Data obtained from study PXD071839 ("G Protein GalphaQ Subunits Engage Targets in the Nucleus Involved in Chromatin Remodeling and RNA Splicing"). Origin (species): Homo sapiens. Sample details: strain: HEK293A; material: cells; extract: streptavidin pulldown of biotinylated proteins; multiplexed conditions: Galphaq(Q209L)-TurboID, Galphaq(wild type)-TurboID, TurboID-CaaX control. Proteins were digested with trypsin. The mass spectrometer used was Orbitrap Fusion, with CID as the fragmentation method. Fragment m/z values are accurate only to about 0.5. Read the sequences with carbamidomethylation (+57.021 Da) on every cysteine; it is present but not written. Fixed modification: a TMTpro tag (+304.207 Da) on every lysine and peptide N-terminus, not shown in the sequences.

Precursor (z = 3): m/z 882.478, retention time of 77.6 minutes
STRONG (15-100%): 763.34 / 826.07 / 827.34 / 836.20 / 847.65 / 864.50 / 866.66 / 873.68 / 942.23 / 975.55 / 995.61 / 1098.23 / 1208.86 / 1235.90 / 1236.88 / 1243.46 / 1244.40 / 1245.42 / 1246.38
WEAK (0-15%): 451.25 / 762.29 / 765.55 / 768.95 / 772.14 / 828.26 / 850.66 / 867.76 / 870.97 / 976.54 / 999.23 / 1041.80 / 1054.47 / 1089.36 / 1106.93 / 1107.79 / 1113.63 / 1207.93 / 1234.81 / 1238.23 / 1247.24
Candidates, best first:
1. ESQNPDQKDETNSIK - 0.99
Modifications: only the fixed ones; Monoisotopic mass: 2644.4126 Da; Share of listed intensity explained: 32%; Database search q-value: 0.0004; Protein match: MAX gene-associated protein (MGA, Q8IWI9)
Fragment assignments:
m/z 451.25: y1
m/z 763.34: b4
m/z 765.55: y4
m/z 772.14: y8++
m/z 826.07: b9++
m/z 836.20: y9++
m/z 866.66: y5
m/z 867.76: y5 isotope
m/z 942.23: y11++
m/z 975.55: b6
m/z 976.54: b6 isotope
m/z 995.61: y6
m/z 999.23: y12++
m/z 1041.80: b13++
m/z 1106.93: y14++